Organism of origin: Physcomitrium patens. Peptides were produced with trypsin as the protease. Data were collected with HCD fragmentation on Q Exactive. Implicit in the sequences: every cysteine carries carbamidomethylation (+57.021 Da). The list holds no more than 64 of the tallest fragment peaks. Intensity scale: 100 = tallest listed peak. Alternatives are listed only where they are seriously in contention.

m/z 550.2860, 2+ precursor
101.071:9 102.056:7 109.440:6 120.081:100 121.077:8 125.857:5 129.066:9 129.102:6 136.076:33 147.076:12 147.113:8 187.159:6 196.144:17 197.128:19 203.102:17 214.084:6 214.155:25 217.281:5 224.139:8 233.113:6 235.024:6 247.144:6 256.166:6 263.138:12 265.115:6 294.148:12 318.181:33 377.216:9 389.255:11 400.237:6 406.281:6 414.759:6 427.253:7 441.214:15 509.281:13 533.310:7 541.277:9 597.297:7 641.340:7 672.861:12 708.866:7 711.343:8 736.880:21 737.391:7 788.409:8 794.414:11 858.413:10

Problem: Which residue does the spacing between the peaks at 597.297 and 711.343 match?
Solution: The interval measures 114.046 and matches asparagine (N), residue mass 114.043.

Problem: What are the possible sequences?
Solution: QIFNGVFM[Oxidation]K (confident, 99%)

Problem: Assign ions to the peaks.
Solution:
101.071: a1
120.081: Imm-F
129.102: y1-H2O
147.113: y1
214.155: a2
224.139: b2-H2O
294.148: y2
377.216: y3-CH4SO
441.214: y3
541.277: precursor-H2O^2
597.297: y5
641.340: b6-H2O
711.343: y6
788.409: b7-H2O
794.414: y7-CH4SO
858.413: y7